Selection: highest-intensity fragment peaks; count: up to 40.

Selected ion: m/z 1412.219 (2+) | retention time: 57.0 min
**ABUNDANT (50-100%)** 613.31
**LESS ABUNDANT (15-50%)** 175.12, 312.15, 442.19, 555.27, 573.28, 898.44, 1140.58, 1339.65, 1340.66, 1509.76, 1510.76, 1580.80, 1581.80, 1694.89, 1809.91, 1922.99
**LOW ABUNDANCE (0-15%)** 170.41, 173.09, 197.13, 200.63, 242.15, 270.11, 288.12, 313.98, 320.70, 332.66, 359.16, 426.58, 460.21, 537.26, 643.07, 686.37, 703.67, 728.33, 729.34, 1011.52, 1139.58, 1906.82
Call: TAADTLLQSIDLAVAAEQ(+0.98)IGLDGAYFR [likely, 80%]
Precursor neutral mass: 2822.423 Da
Fragment matches: b2 at 173.09, y1 at 175.12, int LQ at 242.15, int ADT-H2O at 270.11, int ADT at 288.12, b4 at 359.16, b5-H2O at 442.19, b5 at 460.21, b6-H2O at 555.27, b6 at 573.28, y5 at 613.31, b7 at 686.37, y6 at 728.33, y8 at 898.44, y9 at 1011.52, y10 at 1140.58, y12 at 1340.66, y14 at 1510.76, y15 at 1581.80, y16 at 1694.89, y17 at 1809.91, y18 at 1922.99

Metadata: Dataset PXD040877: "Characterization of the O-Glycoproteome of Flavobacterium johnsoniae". Species of origin: Flavobacterium johnsoniae UW101. Sample conditions: strain: UW101; material: soluble fraction; extract: SDS-PAGE gel bands, trypsin digest. Proteolysis was carried out with trypsin. Instrument of acquisition: Orbitrap Fusion Lumos.